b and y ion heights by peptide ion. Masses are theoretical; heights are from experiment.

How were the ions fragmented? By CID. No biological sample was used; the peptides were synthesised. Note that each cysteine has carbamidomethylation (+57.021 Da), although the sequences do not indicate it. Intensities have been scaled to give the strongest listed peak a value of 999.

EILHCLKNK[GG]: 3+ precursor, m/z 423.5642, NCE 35
243.134 80 b2
247.142 30 b4++
252.150 20 y3++
261.156 210 y1
308.692 20 y4++
327.157 10 b5++
356.218 40 b3
375.199 110 y2
383.699 70 b6++
388.708 260 y5++
447.747 40 b7++
457.237 529 y6++
493.277 30 b4
503.294 100 y3
504.768 220 b8++
513.779 999 y7++
616.378 20 y4
776.408 10 y5

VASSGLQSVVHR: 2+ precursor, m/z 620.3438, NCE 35
175.119 20 y1
258.145 30 b3
312.178 230 y2
345.177 30 b4
402.198 30 b5
411.246 370 y3
419.748 30 y7++
448.259 80 y8++
491.775 230 y9++
510.315 130 y4
515.282 70 b6
533.288 10 b11++
535.291 999 y10++
570.810 350 y11++
597.347 500 y5
643.341 50 b7
725.405 549 y6
730.373 30 b8
829.441 50 b9
838.489 150 y7
895.511 250 y8
928.510 50 b10
982.543 120 y9
1065.569 170 b11
1069.575 160 y10
1140.612 10 y11

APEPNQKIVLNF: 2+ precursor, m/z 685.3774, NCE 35
280.129 440 y2
298.140 250 b3
367.234 20 y6++
383.198 20 b7++
393.213 260 y3
395.193 30 b4
431.263 70 y7++
439.740 60 b8++
488.285 120 y8++
489.274 160 b9++
492.282 140 y4
509.235 110 b5
536.811 450 y9++
545.816 200 b10++
601.332 110 y10++
602.838 639 b11++
605.366 120 y5
637.294 719 b6
649.859 270 y11++
733.461 130 y6
765.389 140 b7
861.519 200 y7
878.473 340 b8
975.562 90 y8
977.541 989 b9
1072.615 729 y9
1090.625 999 b10
1201.658 90 y10
1204.668 30 b11

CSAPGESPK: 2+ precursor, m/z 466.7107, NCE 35
230.624 37 y4++
244.166 55 y2
248.070 222 b2
307.661 240 y6++
319.107 462 b3
331.198 111 y3
343.179 55 y7++
386.695 37 y8++
416.160 37 b4
460.240 389 y4
517.262 74 y5
602.224 74 b6
614.314 999 y6
685.352 500 y7
689.256 19 b7
772.384 55 y8

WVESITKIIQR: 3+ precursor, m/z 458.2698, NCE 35
265.176 20 y4++
286.155 70 b2
303.178 40 y2
329.224 20 y5++
379.748 50 y6++
416.262 70 y3
436.290 30 y7++
479.806 100 y8++
529.346 60 y4
535.816 100 b9++
544.327 999 y9++
593.861 400 y10++

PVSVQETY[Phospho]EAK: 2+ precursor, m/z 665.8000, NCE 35
197.128 60 b2
218.150 50 y2
284.160 80 b3
347.193 20 y3
383.229 60 b4
474.689 30 y7++
511.287 70 b5
567.739 30 y9++
590.222 80 y4
617.274 70 y10++
640.330 70 b6
691.270 170 y5
741.378 30 b7
820.312 50 y6
948.371 80 y7
984.407 20 b8
1047.439 190 y8
1113.450 150 b9
1134.471 999 y9
1184.487 70 b10
1233.540 40 y10